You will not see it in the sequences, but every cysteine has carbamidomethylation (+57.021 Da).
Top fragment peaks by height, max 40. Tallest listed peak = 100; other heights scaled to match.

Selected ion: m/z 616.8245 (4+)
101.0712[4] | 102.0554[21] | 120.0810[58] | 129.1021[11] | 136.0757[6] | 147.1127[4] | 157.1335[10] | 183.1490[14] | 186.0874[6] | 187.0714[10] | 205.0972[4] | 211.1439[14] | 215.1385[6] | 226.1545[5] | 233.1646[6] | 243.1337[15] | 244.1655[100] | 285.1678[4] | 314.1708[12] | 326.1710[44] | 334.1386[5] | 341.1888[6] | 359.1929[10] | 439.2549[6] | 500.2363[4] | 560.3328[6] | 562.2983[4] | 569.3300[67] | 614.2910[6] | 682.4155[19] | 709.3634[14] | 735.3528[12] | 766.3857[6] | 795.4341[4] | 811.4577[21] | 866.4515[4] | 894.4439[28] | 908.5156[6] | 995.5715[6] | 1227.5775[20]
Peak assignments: y1 +K (147.1127), y2 +P (244.1655), y3 +D (359.1929), y5 +PI (569.3300), y5(2+) (285.1678), y6 +L (682.4155), y7 +E (811.4577), y9 +AI (995.5715), b4 (562.2983), b5 +F (709.3634), b6 +G (766.3857), b7 +Q (894.4439), b10 +FGE (1227.5775), b10(2+) (614.2910), b12(2+) +IE (735.3528), y1-H2O (129.1021), y2-H2O (226.1545), a7 (866.4515), internal LP-CO (183.1490), internal GQ (186.0874), internal GE (187.0714), internal FG (205.0972), internal LP (211.1439), internal EI-CO (215.1385), internal EI (243.1337), internal IEA (314.1708), internal PID (326.1710), internal FGE (334.1386), internal LPID (439.2549), imm(Q) (101.0712), imm(E) (102.0554), imm(F) (120.0810), imm(Y) (136.0757)
Candidates, best first:
#1 IREYFGQFGEIEAIELPIDPK, probability 0.99
Formula: C115H174N26O34; Theoretical neutral mass: 2463.2686 Da; Precursor mass error: +0.1 ppm; Cleavages seen: 12 of 20; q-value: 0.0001; Source protein: Heterogeneous nuclear ribonucleoprotein A/B (Hnrnpab, Q99020); Species: Mus musculus

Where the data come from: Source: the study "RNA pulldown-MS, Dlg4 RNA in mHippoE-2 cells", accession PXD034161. Sample species: Mus musculus. The proteins were cleaved with trypsin. These spectra were measured on Q Exactive HF.